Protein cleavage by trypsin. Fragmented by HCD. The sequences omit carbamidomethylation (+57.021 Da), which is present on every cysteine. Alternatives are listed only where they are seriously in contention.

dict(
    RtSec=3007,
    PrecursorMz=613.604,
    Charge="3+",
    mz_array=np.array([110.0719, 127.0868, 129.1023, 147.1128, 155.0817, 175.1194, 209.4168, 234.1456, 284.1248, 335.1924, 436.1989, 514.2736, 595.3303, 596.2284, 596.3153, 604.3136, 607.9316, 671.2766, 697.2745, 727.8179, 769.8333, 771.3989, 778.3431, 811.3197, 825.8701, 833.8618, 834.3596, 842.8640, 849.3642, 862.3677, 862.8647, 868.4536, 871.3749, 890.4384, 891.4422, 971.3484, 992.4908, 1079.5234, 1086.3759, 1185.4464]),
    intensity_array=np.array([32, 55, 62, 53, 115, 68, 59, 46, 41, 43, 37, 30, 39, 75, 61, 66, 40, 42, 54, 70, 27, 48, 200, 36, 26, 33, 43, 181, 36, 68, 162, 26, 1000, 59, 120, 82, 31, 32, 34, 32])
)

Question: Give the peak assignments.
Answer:
871.3749	y14++
778.3431	y12++
842.8640	y13++
862.8647	y14-NH3++
155.0817	b2+
971.3484	y7+
596.2284	y4+
727.8179	y11++
175.1194	y1+
862.3677	y14-H2O++
127.0868	a2+
697.2745	y5+
834.3596	y13-H2O++ 13C
671.2766	y10++
284.1248	b3+
607.9316	precursor-NH3+++
436.1989	y3+
811.3197	y6+
1086.3759	y8+
833.8618	y13-H2O++
1185.4464	y9+
769.8333	y12-NH3++
868.4536	b8+

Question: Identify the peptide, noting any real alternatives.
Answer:
#1 PGETIRVDCNTCTCR	secure, 99%

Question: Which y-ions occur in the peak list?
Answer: y1, y3, y4, y5, y6, y7, y8, y9, y10, y11, y12, y13 and y14.